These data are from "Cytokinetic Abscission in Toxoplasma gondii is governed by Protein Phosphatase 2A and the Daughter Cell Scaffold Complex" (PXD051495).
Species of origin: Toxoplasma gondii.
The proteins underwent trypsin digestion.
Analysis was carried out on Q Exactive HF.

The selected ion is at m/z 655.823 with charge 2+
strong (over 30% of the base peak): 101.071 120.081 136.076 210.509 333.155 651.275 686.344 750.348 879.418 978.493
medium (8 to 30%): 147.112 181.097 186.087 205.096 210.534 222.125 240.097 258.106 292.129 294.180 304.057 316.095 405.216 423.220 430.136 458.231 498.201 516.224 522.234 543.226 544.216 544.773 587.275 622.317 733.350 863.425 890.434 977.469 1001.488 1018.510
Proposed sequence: FGQVEQAQEFK
Confidence: 0.99
Chemical formula: C59H87N15O19
Theoretical neutral mass: 1309.6303 Da
Matched intensity: 34%
Bonds covered: 7 of 10
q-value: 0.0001
Stretches of unproven order: F1-G2, E5-Q6, A7-Q8
Ion assignments: 101.071 [Imm-Q], 120.081 [Imm-F], 147.112 [y(1)], 205.096 [b(2)], 294.180 [y(2)], 333.155 [b(3)], 405.216 [y(3)-18], 423.220 [y(3)], 544.773 [y(9)-18^2], 622.317 [y(5)], 733.350 [y(6)-17], 879.418 [y(7)], 978.493 [y(8)]
Likely co-fragmented peptide: EGM[Oxidation]NIVEAM[Oxidation]ER, 2+, precursor 655.79. Ions: 522.234 [y(4)], 651.275 [y(5)], 750.348 [y(6)], 863.425 [y(7)], 977.469 [y(8)]